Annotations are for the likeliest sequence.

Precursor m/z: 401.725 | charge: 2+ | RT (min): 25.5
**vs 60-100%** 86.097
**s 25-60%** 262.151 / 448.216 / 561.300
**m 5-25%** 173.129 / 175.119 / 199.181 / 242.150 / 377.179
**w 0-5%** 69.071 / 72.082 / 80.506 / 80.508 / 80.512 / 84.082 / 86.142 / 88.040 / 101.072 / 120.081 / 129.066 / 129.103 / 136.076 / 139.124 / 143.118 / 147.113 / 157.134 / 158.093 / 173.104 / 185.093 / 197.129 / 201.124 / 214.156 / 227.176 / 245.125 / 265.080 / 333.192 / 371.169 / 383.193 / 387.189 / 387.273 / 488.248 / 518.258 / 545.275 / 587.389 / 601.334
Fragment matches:
- y1, 175.12
- y2, 262.15
- y3, 377.18
- y4, 448.22
- y5, 561.30
- b2, 129.07
- b3, 242.15
- y1-17, 158.09
- y2-17, 245.13
- a2, 101.07
- a3, 214.16
- int. II-28, 199.18
- int. II, 227.18
- int. IADS, 387.19
- immonium L/I, 86.10
- immonium D, 88.04
Possible peptides:
- AGIIADSR 0.99
Elemental formula: C33H59N11O12
Bonds covered: 6 of 7
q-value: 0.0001
Source protein: Tr-type G domain-containing protein (A0A5K4F8X9)
Precursor neutral mass: 801.435 Da
Order not shown by the fragments: A1-G2

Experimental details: Sampled organism(s): Schistosoma mansoni. Recorded for this sample: material: esophageal fragment; time: adult, 45 days after mouse infection. The peptides come from proteins digested with trypsin.